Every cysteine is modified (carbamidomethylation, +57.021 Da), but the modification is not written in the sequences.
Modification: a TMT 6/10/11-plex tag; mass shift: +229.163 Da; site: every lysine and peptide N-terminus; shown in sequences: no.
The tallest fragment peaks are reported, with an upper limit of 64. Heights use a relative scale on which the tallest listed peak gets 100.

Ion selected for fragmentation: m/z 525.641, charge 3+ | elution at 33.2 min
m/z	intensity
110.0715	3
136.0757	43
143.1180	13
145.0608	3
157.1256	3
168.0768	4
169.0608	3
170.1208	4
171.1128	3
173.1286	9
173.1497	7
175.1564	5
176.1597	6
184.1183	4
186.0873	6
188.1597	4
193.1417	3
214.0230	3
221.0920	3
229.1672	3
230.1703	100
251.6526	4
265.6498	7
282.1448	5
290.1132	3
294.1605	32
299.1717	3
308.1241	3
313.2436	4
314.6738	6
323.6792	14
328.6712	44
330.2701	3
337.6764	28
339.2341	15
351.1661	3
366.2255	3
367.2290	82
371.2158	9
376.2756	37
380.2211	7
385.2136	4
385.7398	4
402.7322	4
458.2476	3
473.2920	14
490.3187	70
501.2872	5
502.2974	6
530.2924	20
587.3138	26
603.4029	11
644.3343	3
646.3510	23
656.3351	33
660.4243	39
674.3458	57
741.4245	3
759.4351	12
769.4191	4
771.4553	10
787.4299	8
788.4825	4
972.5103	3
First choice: HYGSLQGLNK (near certain, 99%)
Modifications: only the fixed ones | Chemical formula: C65[13C]8H117N17[15N]2O19 | Intensity explained: 86% | Bond coverage: 9 of 9 | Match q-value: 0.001 | Source protein: Phosphoglycerate mutase (PF3D7_1120100, Q8IIG6) | Protein positions: 91-100 | Taxon: Plasmodium falciparum | Residues the ladder does not order: none
Fragment matches:
- Imm-H, 110.0715
- Imm-Y, 136.0757
- internal GL-CO, 143.1180
- internal GS, 145.0608
- internal GL, 171.1128
- b1(2+), 184.1183
- internal QG, 186.0873
- internal YG, 221.0920
- tag ion, 230.1703
- b2(2+), 265.6498
- internal YGS-H2O, 290.1132
- b3(2+), 294.1605
- internal LQG, 299.1717
- internal YGS, 308.1241
- b4-H2O(2+), 328.6712
- b4(2+), 337.6764
- a1, 339.2341
- b1, 367.2290
- y1, 376.2756
- b5-H2O(2+), 385.2136
- b6(2+), 458.2476
- y2-NH3, 473.2920
- y2, 490.3187
- a2, 502.2974
- b2, 530.2924
- b3, 587.3138
- y3, 603.4029
- a4, 646.3510
- b4-H2O, 656.3351
- y4, 660.4243
- b4, 674.3458
- a5, 759.4351
- b5-H2O, 769.4191
- y5-NH3, 771.4553
- b5, 787.4299
- y5, 788.4825
- b7, 972.5103

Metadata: The sample was sourced from Plasmodium falciparum. Recorded for this sample: run type: fraction series; material: live cells; treatment: SC83288 dose series and vehicle (DMSO); thermal challenge temperature: 37 °C; TMT channels: 10-point SC83288 concentration range and DMSO; fraction: 8. Digested with trypsin. For these measurements the instrument was Q Exactive and fragmentation was done by HCD.